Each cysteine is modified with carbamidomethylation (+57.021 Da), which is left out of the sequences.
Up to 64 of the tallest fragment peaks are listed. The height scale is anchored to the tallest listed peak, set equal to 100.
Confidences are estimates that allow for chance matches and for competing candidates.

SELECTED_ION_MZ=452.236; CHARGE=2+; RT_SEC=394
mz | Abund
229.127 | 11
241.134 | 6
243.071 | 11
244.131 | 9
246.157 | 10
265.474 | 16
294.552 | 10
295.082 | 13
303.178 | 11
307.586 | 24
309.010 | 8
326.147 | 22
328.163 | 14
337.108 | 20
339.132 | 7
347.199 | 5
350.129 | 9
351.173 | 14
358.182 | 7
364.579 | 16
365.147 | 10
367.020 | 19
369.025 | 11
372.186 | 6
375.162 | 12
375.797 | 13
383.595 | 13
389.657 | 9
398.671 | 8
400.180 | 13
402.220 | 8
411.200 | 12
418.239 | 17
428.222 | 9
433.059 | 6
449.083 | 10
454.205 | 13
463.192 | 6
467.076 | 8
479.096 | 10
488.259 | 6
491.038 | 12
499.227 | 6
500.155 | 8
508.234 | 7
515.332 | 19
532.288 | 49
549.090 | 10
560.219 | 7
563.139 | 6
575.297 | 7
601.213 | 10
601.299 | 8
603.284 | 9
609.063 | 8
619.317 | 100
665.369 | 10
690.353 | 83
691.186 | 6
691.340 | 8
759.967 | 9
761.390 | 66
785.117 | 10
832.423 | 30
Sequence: AAAASNATAR
Confidence: 95%
Modified residues: none
Explained intensity: 41%
Bond coverage: 8 of 9
Protein: Peptidyl-dipeptidase DCP (CCNA_03816, A0A0H3CG38)
Residues: 226-235
Measured neutral mass: 902.457 Da
Order not shown by the fragments: A9-R10
Identified fragments:
mz,ion
619.317,y6
690.353,y7
761.390,y8
532.288,y5
832.423,y9
418.239,y4
229.127,y2-NH3
246.157,y2
244.131,int ATA
601.299,y6-H2O
372.186,b5
347.199,y3

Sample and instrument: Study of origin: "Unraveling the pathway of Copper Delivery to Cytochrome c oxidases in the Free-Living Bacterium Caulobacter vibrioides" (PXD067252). In terms of species, the sample is from Caulobacter vibrioides NA1000. The sample: strain: NA1000; material: whole cells. The proteins were cleaved with trypsin. Acquisition was done on timsTOF Pro.